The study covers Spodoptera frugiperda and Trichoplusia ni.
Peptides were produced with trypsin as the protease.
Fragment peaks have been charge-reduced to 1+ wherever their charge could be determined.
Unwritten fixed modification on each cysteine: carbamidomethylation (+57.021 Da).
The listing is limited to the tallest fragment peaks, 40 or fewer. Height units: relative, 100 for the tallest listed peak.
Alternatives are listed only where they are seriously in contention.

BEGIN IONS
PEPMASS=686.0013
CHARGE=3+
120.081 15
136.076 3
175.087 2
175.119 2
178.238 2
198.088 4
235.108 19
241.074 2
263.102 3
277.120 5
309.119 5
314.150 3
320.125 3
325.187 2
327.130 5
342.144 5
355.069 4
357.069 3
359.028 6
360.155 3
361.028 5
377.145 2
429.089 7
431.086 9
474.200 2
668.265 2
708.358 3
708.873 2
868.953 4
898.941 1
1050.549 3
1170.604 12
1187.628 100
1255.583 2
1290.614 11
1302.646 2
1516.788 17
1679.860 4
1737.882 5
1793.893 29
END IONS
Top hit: DFGGYTLDPGTRYPNLNR 90%
Mods: none | Theoretical neutral mass: 2054.9810 Da | Intensity explained: 67% | Backbone bonds with an ion: 7 of 17 | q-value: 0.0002 | Organism: Trichoplusia ni | Observed mass: 2054.982 Da
Fragment matches: 120.08 [immonium F], 136.08 [immonium Y], 175.12 [y1], 235.11 [a2], 263.10 [b2], 320.13 [b3], 325.19 [PNL internal], 377.15 [b4], 1170.60 [y10-17], 1187.63 [y10], 1302.65 [y11], 1516.79 [y13], 1679.86 [y14], 1793.89 [y16]